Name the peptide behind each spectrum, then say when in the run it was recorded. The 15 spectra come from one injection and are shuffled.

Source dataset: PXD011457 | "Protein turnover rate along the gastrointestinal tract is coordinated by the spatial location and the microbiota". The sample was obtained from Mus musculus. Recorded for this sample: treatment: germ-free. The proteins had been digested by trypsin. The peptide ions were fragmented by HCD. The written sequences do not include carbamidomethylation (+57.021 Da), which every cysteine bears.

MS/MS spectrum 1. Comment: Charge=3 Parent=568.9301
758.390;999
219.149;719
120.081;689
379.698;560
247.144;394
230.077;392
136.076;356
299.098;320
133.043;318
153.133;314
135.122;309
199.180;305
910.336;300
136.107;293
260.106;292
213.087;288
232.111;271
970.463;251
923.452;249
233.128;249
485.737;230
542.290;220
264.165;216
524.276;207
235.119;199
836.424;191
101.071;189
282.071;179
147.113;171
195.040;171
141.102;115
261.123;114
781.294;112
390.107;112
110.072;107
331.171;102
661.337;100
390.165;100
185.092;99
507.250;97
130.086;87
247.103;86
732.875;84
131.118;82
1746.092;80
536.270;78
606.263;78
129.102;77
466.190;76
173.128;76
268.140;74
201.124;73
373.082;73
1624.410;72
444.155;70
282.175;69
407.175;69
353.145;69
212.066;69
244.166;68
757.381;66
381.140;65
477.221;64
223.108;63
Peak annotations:
  153.13 y(1) +K[+6.0201]
  282.18 y(2) +E
  524.28 y(4) +QN
  661.34 y(5) +H
  331.17 y(5)++
  758.39 y(6) +P
  379.70 y(6)++
  970.46 y(8) +PD
  485.74 y(8)++
  230.08 b(2) +DN
  390.11 b(3) +C
  135.12 y(1)-H2O
  136.11 y(1)-NH3
  264.17 y(2)-H2O
  507.25 y(4)-NH3
  477.22 y(8)-NH3++
  212.07 b(2)-H2O
  373.08 b(3)-NH3
  407.18 internal CVF
  606.26 internal PHQNE
  101.07 imm. Q
  110.07 imm. H
  120.08 imm. F
  133.04 imm. C(cam)
Possible peptides: {"DNCVFVPDPHQNEK[+6.0201]": "very strong, 99%"}
RT: 29.2 min

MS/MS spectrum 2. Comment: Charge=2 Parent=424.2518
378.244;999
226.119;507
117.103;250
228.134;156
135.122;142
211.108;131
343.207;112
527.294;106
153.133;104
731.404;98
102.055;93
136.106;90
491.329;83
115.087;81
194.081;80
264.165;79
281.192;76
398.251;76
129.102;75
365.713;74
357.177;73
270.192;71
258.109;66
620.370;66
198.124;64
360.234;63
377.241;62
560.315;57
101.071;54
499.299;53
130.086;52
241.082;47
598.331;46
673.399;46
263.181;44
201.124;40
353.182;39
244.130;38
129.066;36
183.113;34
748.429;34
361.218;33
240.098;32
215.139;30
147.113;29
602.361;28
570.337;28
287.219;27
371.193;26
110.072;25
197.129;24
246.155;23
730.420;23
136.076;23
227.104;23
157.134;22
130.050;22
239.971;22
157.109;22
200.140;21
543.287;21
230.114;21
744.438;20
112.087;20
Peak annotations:
  153.13 y(1) +K[+6.0201]
  281.19 y(2) +Q
  378.24 y(3) +P
  491.33 y(4) +I
  620.37 y(5) +E
  748.43 y(6) +Q
  228.13 b(2) +VQ
  357.18 b(3) +E
  135.12 y(1)-H2O
  136.11 y(1)-NH3
  263.18 y(2)-H2O
  264.17 y(2)-NH3
  360.23 y(3)-H2O
  361.22 y(3)-NH3
  602.36 y(5)-H2O
  730.42 y(6)-H2O
  731.40 y(6)-NH3
  365.71 y(6)-H2O++
  211.11 b(2)-NH3
  200.14 a(2)
  198.12 internal PQ-CO
  226.12 internal PQ
  230.11 internal QE-CO
  240.10 internal QE-H2O
  258.11 internal QE
  353.18 internal QEI-H2O
  371.19 internal QEI
  101.07 imm. Q
  102.06 imm. E
Possible peptides: {"VQEIPQK[+6.0201]": "very strong, 99%"}
RT: 12.8 min

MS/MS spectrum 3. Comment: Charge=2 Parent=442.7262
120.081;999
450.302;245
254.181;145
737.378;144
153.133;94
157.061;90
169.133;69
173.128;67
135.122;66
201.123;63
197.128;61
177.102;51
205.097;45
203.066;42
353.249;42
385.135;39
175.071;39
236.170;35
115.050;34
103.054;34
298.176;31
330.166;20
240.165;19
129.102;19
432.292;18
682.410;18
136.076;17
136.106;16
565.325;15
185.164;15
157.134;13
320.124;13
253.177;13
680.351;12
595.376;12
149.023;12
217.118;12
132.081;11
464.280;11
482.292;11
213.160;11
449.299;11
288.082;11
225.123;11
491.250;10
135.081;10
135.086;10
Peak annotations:
  153.13 y(1) +K[+6.0201]
  254.18 y(2) +T
  353.25 y(3) +V
  450.30 y(4) +P
  565.33 y(5) +D
  680.35 y(6) +D
  737.38 y(7) +G
  205.10 b(2) +FG
  320.12 b(3) +D
  135.12 y(1)-H2O
  136.11 y(1)-NH3
  236.17 y(2)-H2O
  432.29 y(4)-H2O
  177.10 a(2)
  169.13 internal PV-CO
  173.13 internal VT-CO
  197.13 internal PV
  201.12 internal VT
  288.08 internal GDD
  298.18 internal PVT
  385.14 internal GDDP
  120.08 imm. F
Possible peptides: {"FGDDPVTK[+6.0201]": "very strong, 99%"}
RT: 18.9 min

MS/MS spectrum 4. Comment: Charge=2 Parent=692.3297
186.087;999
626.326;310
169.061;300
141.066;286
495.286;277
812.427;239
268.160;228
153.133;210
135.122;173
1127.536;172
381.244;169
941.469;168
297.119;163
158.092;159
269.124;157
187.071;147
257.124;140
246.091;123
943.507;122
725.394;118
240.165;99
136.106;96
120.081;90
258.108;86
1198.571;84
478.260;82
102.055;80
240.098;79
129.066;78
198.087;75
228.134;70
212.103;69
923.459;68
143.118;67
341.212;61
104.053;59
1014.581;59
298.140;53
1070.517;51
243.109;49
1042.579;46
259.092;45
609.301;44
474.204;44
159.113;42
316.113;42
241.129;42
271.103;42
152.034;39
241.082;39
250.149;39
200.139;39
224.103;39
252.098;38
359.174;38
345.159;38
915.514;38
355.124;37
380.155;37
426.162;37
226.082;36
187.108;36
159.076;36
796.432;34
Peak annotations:
  153.13 y(1) +K[+6.0201]
  268.16 y(2) +D
  381.24 y(3) +L
  495.29 y(4) +N
  626.33 y(5) +M
  725.39 y(6) +V
  812.43 y(7) +S
  941.47 y(8) +E
  1070.52 y(9) +E
  1127.54 y(10) +G
  1198.57 y(11) +A
  186.09 b(2) +AN
  257.12 b(3) +A
  135.12 y(1)-H2O
  136.11 y(1)-NH3
  250.15 y(2)-H2O
  478.26 y(4)-NH3
  609.30 y(5)-NH3
  923.46 y(8)-H2O
  169.06 b(2)-NH3
  240.10 b(3)-NH3
  297.12 b(4)-NH3
  426.16 b(5)-NH3
  158.09 a(2)
  129.07 internal AG
  159.08 internal GE-CO
  159.11 internal SV-CO
  187.07 internal GE
  187.11 internal SV
  200.14 internal NL-CO
  228.13 internal NL
  241.08 internal EE-H2O
  243.11 internal NAG
  246.09 internal MN
  258.11 internal AGE
  259.09 internal EE
  316.11 internal GEE
  345.16 internal VMN
  359.17 internal MNL
  474.20 internal MNLD
  102.06 imm. E
  104.05 imm. M
Possible peptides: {"ANAGEESVMNLDK[+6.0201]": "very strong, 99%"}
RT: 33.2 min

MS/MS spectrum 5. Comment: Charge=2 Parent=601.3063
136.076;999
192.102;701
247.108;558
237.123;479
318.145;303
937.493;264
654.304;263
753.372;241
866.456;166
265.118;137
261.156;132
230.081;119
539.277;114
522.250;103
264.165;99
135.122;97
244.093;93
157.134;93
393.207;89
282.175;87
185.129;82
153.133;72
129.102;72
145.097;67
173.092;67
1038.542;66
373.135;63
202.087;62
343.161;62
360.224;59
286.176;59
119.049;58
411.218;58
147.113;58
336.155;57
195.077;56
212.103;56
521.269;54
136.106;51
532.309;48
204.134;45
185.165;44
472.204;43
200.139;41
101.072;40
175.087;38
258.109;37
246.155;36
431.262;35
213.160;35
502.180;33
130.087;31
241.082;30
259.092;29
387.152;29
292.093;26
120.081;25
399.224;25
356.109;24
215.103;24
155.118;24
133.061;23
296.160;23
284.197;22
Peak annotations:
  153.13 y(1) +K[+6.0201]
  282.18 y(2) +E
  411.22 y(3) +E
  539.28 y(4) +Q
  654.30 y(5) +D
  753.37 y(6) +V
  866.46 y(7) +L
  937.49 y(8) +A
  1038.54 y(9) +T
  265.12 b(2) +YT
  336.16 b(3) +A
  135.12 y(1)-H2O
  136.11 y(1)-NH3
  264.17 y(2)-H2O
  393.21 y(3)-H2O
  521.27 y(4)-H2O
  522.25 y(4)-NH3
  247.11 b(2)-H2O
  318.15 b(3)-H2O
  237.12 a(2)
  145.10 internal TA-CO
  157.13 internal AL-CO
  173.09 internal TA
  185.13 internal AL
  185.17 internal LV-CO
  213.16 internal LV
  215.10 internal VD
  241.08 internal EE-H2O
  244.09 internal DQ
  258.11 internal QE
  259.09 internal EE
  284.20 internal ALV
  286.18 internal TAL
  343.16 internal VDQ
  373.14 internal DQE
  387.15 internal QEE
  399.22 internal ALVD
  472.20 internal VDQE
  502.18 internal DQEE
  101.07 imm. Q
  136.08 imm. Y
Possible peptides: {"YTALVDQEEK[+6.0201]": "very strong, 99%"}
RT: 23.8 min

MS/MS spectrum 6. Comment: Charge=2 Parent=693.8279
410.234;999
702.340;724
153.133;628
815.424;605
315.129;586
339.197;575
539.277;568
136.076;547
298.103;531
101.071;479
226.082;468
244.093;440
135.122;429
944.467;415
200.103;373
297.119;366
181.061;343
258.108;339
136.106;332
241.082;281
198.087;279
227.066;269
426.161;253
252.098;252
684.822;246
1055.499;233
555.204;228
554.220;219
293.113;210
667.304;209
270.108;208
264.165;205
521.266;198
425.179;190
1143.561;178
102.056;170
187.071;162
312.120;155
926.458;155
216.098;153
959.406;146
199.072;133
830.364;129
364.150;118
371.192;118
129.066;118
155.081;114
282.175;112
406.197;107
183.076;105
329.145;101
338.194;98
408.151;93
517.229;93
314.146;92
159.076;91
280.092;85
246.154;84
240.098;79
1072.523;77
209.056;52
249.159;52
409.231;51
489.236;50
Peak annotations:
  153.13 y(1) +K[+6.0201]
  282.18 y(2) +E
  339.20 y(3) +G
  410.23 y(4) +A
  539.28 y(5) +E
  702.34 y(6) +Y
  815.42 y(7) +L
  944.47 y(8) +E
  1072.52 y(9) +Q
  1143.56 y(10) +A
  244.09 b(2) +QD
  315.13 b(3) +A
  135.12 y(1)-H2O
  136.11 y(1)-NH3
  264.17 y(2)-H2O
  521.27 y(5)-H2O
  926.46 y(8)-H2O
  1055.50 y(9)-NH3
  226.08 b(2)-H2O
  227.07 b(2)-NH3
  297.12 b(3)-H2O
  298.10 b(3)-NH3
  425.18 b(4)-H2O
  426.16 b(4)-NH3
  554.22 b(5)-H2O
  555.20 b(5)-NH3
  667.30 b(6)-H2O
  830.36 b(7)-H2O
  959.41 b(8)-H2O
  101.07 a(1)
  216.10 a(2)
  684.82 precursor-H2O++
  129.07 internal AG
  159.08 internal DA-CO
  187.07 internal DA
  200.10 internal AQ
  240.10 internal QE-H2O
  258.11 internal QE
  293.11 internal YE
  329.15 internal AQE
  364.15 internal YEA
  371.19 internal QEL
  406.20 internal ELY
  102.06 imm. E
  136.08 imm. Y
Possible peptides: {"QDAQELYEAGEK[+6.0201]": "very strong, 99%"}
RT: 27.1 min

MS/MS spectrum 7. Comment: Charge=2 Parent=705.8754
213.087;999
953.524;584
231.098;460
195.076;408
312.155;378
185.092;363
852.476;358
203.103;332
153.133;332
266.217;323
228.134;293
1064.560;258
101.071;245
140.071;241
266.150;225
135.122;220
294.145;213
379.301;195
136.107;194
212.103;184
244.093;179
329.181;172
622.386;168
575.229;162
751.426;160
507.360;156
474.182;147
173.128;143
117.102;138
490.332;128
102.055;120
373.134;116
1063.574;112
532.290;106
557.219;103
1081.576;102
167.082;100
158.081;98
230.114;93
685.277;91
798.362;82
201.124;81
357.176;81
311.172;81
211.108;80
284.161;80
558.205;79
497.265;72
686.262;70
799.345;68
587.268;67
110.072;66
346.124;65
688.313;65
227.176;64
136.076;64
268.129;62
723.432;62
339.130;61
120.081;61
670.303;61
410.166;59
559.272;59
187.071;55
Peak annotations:
  153.13 y(1) +K[+6.0201]
  266.22 y(2) +L
  379.30 y(3) +I
  507.36 y(4) +Q
  622.39 y(5) +D
  751.43 y(6) +E
  852.48 y(7) +T
  953.52 y(8) +T
  1081.58 y(9) +Q
  231.10 b(2) +ET
  559.27 b(5) +VQT
  135.12 y(1)-H2O
  136.11 y(1)-NH3
  490.33 y(4)-NH3
  1063.57 y(9)-H2O
  1064.56 y(9)-NH3
  532.29 y(9)-H2O++
  213.09 b(2)-H2O
  312.16 b(3)-H2O
  102.06 a(1)
  203.10 a(2)
  173.13 internal TV-CO
  201.12 internal TV
  212.10 internal QT-H2O
  227.18 internal IL
  228.13 internal VQ
  230.11 internal QT
  244.09 internal DQ
  311.17 internal TVQ-H2O
  329.18 internal TVQ
  346.12 internal TED
  357.18 internal DQI
  373.13 internal EDQ
  474.18 internal TEDQ
  101.07 imm. Q
Possible peptides: {"ETVQTTEDQILK[+6.0201]": "very strong, 99%"}
RT: 35.6 min

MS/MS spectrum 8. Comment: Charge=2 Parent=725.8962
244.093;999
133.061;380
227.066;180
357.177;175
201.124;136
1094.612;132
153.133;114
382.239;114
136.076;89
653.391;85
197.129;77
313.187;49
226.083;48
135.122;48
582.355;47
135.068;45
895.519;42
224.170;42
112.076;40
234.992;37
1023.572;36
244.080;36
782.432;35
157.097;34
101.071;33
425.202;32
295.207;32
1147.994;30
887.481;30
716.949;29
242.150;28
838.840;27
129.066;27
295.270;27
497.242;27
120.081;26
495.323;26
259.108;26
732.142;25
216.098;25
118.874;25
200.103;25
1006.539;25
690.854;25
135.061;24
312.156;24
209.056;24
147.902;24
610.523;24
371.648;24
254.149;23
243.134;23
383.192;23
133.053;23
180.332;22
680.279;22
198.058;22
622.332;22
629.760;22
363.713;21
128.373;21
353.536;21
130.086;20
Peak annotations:
  153.13 y(1) +K[+6.0201]
  224.17 y(2) +A
  295.21 y(3) +A
  382.24 y(4) +S
  495.32 y(5) +L
  582.36 y(6) +S
  653.39 y(7) +A
  782.43 y(8) +E
  895.52 y(9) +L
  1023.57 y(10) +Q
  1094.61 y(11) +A
  244.09 b(2) +DQ
  357.18 b(3) +I
  135.12 y(1)-H2O
  226.08 b(2)-H2O
  227.07 b(2)-NH3
  216.10 a(2)
  200.10 internal AQ
  201.12 internal SL
  242.15 internal QI
  243.13 internal LE
  313.19 internal QIA
  101.07 imm. Q
Possible peptides: {"DQIAQLEASLSAAK[+6.0201]": "very strong, 99%"}
RT: 58.2 min

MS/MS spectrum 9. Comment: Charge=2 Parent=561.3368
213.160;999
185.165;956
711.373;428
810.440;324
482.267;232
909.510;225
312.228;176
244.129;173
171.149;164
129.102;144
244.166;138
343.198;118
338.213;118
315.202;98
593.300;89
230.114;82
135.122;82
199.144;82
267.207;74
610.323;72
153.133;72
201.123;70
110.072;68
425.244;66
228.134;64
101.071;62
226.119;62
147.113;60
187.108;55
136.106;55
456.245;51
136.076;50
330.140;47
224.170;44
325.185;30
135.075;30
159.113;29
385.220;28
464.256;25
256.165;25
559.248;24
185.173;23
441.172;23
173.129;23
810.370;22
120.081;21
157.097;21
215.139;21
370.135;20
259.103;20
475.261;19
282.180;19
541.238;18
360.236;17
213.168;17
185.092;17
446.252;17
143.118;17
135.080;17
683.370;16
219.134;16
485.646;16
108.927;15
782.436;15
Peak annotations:
  153.13 y(1) +K[+6.0201]
  224.17 y(2) +A
  338.21 y(3) +N
  425.24 y(4) +S
  482.27 y(5) +G
  610.32 y(6) +Q
  711.37 y(7) +T
  810.44 y(8) +V
  909.51 y(9) +V
  213.16 b(2) +VL
  312.23 b(3) +V
  135.12 y(1)-H2O
  136.11 y(1)-NH3
  464.26 y(5)-H2O
  593.30 y(6)-NH3
  446.25 y(9)-H2O++
  185.17 a(2)
  171.15 internal VV-CO
  173.13 internal VT-CO
  199.14 internal VV
  201.12 internal VT
  230.11 internal TQ
  259.10 internal GSN
  330.14 internal GSNA
  101.07 imm. Q
Possible peptides: {"VLVVTQGSNAK[+6.0201]": "very strong, 99%"}
RT: 18.8 min

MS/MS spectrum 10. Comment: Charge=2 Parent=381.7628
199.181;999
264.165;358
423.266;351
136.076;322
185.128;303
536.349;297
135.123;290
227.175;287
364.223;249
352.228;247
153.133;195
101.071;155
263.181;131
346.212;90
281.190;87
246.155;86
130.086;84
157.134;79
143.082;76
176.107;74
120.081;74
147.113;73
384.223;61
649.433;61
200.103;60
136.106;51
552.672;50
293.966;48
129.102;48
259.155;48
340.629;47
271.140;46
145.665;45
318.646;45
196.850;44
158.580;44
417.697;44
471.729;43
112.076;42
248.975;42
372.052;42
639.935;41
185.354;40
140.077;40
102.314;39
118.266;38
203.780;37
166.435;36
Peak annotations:
  153.13 y(1) +K[+6.0201]
  281.19 y(2) +Q
  352.23 y(3) +A
  423.27 y(4) +A
  536.35 y(5) +I
  649.43 y(6) +L
  227.18 b(2) +LL
  135.12 y(1)-H2O
  136.11 y(1)-NH3
  263.18 y(2)-H2O
  264.17 y(2)-NH3
  199.18 a(2)
  143.08 internal AA
  157.13 internal IA-CO
  185.13 internal IA
  200.10 internal AQ
  271.14 internal AAQ
  384.22 internal IAAQ
  101.07 imm. Q
Possible peptides: {"LLIAAQK[+6.0201]": "very strong, 99%"}
RT: 22.1 min

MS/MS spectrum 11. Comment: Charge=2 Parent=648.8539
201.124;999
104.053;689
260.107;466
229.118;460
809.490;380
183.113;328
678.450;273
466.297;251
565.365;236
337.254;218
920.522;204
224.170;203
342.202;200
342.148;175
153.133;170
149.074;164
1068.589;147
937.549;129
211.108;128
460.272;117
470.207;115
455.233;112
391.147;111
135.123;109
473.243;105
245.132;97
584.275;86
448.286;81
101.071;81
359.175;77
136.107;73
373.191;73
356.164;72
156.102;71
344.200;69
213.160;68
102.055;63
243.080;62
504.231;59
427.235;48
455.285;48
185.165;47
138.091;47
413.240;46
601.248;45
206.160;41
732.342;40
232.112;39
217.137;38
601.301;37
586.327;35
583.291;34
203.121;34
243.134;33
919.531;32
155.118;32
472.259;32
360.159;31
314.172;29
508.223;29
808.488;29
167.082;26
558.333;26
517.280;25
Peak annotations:
  153.13 y(1) +K[+6.0201]
  224.17 y(2) +A
  337.25 y(3) +L
  466.30 y(4) +E
  565.37 y(5) +V
  678.45 y(6) +L
  809.49 y(7) +M
  937.55 y(8) +Q
  1068.59 y(9) +M
  229.12 b(2) +EV
  360.16 b(3) +M
  732.34 b(6) +QML
  135.12 y(1)-H2O
  136.11 y(1)-NH3
  206.16 y(2)-H2O
  448.29 y(4)-H2O
  919.53 y(8)-H2O
  920.52 y(8)-NH3
  460.27 y(8)-H2O++
  211.11 b(2)-H2O
  342.15 b(3)-H2O
  470.21 b(4)-H2O
  601.25 b(5)-H2O
  102.06 a(1)
  201.12 a(2)
  185.17 internal LV-CO
  213.16 internal LV
  217.14 internal ML-CO
  232.11 internal MQ-CO
  243.13 internal EL
  245.13 internal ML
  260.11 internal MQ
  314.17 internal ELA
  342.20 internal LVE
  344.20 internal MLV
  359.18 internal VMQ
  373.19 internal QML
  391.15 internal MQM
  413.24 internal VELA
  455.29 internal LVEL
  472.26 internal QMLV
  473.24 internal MLVE
  504.23 internal MQML
  101.07 imm. Q
  104.05 imm. M
Possible peptides: {"EVMQMLVELAK[+6.0201]": "very strong, 99%"}
RT: 65.5 min

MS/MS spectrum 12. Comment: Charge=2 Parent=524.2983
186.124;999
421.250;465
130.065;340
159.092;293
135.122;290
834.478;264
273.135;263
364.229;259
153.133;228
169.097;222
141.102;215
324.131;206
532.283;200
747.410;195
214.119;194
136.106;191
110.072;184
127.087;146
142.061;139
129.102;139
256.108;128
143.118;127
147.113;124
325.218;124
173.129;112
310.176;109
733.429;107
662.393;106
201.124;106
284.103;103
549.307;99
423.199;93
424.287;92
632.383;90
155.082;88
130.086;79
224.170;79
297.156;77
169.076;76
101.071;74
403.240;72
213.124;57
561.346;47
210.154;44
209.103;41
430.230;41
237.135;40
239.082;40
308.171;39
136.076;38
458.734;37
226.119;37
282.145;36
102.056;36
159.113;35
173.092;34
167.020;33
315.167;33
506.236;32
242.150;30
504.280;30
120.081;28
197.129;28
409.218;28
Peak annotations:
  153.13 y(1) +K[+6.0201]
  210.15 y(2) +G
  364.23 y(4) +PG
  421.25 y(5) +G
  549.31 y(6) +Q
  662.39 y(7) +I
  733.43 y(8) +A
  834.48 y(9) +T
  214.12 b(2) +NV
  315.17 b(3) +T
  135.12 y(1)-H2O
  136.11 y(1)-NH3
  532.28 y(6)-NH3
  297.16 b(3)-H2O
  186.12 a(2)
  101.07 imm. Q
Possible peptides: {"NVTAIQGPGGK[+6.0201]": "very strong, 99%"}
RT: 18.4 min

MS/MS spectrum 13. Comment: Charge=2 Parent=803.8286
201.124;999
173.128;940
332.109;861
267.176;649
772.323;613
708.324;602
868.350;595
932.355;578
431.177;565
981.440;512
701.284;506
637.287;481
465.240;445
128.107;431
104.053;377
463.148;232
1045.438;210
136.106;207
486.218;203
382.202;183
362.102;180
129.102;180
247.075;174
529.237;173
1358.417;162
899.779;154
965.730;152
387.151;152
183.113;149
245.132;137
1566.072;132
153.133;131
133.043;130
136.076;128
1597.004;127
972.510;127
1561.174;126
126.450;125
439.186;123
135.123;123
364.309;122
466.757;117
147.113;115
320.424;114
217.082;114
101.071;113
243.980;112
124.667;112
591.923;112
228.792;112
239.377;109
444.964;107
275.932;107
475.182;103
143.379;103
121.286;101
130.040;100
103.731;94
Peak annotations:
  153.13 y(1) +K[+6.0201]
  267.18 y(3) +GG
  382.20 y(4) +D
  529.24 y(5) +M[+15.9949]
  701.28 y(7) +GD
  772.32 y(8) +A
  932.36 y(9) +C
  1045.44 y(10) +L
  201.12 b(2) +VT
  431.18 b(4) +DD
  135.12 y(1)-H2O
  136.11 y(1)-NH3
  465.24 y(5)-CH4SO
  637.29 y(7)-CH4SO
  708.32 y(8)-CH4SO
  868.35 y(9)-CH4SO
  981.44 y(10)-CH4SO
  183.11 b(2)-H2O
  173.13 a(2)
  217.08 internal TD
  245.13 internal ML
  247.08 internal DM
  332.11 internal TDD
  362.10 internal DDM
  463.15 internal TDDM
  475.18 internal DDML
  104.05 imm. M
  133.04 imm. C(cam)
Possible peptides: {"VTDDMLCAGDM[+15.9949]DGGK[+6.0201]": "very strong, 99%"}
RT: 29.3 min

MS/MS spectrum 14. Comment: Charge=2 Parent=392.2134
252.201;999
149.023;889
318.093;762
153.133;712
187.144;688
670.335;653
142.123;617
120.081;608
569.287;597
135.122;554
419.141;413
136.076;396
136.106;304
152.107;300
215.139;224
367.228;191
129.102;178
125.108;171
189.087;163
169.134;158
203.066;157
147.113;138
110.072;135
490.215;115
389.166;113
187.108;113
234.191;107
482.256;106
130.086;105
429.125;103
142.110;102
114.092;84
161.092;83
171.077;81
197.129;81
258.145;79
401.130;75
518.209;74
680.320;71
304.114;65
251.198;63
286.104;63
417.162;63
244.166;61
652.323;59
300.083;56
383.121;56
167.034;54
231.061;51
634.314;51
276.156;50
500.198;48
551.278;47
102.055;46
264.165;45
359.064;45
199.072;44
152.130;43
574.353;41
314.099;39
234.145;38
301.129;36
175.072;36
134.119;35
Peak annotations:
  153.13 y(1) +K[+6.0201]
  252.20 y(2) +V
  367.23 y(3) +D
  482.26 y(4) +D
  569.29 y(5) +S
  670.34 y(6) +T
  215.14 b(2) +LT
  135.12 y(1)-H2O
  136.11 y(1)-NH3
  234.19 y(2)-H2O
  551.28 y(5)-H2O
  652.32 y(6)-H2O
  197.13 b(2)-H2O
  187.14 a(2)
  286.10 internal TSD-H2O
  300.08 internal SDD-H2O
  304.11 internal TSD
  318.09 internal SDD
  417.16 internal SDDV
  419.14 internal TSDD
Possible peptides: {"LTSDDVK[+6.0201]": "very strong, 99%"}
RT: 8.2 min

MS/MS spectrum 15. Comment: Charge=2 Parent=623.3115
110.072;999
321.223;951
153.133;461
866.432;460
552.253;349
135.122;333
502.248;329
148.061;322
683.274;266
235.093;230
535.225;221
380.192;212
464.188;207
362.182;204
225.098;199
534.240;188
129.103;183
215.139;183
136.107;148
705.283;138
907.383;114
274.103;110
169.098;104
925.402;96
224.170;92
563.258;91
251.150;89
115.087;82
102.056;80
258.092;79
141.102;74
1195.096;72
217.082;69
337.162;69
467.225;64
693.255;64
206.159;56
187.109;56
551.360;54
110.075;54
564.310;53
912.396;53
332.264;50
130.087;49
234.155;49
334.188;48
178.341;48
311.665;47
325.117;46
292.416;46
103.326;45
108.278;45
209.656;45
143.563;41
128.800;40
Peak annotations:
  153.13 y(1) +K[+6.0201]
  224.17 y(2) +A
  321.22 y(3) +P
  564.31 y(5) +QD
  866.43 y(8) +SNT
  502.25 y(9)++ +H
  380.19 b(3) +ELH
  467.23 b(4) +S
  925.40 b(8)
  135.12 y(1)-H2O
  136.11 y(1)-NH3
  206.16 y(2)-H2O
  362.18 b(3)-H2O
  563.26 b(5)-H2O
  907.38 b(8)-H2O
  102.06 a(1)
  215.14 a(2)
  141.10 internal PA-CO
  169.10 internal PA
  225.10 internal HS
  251.15 internal LH
  110.07 imm. H
Possible peptides: {"ELHSNTQDPAK[+6.0201]": "very strong, 99%"}
RT: 6.4 min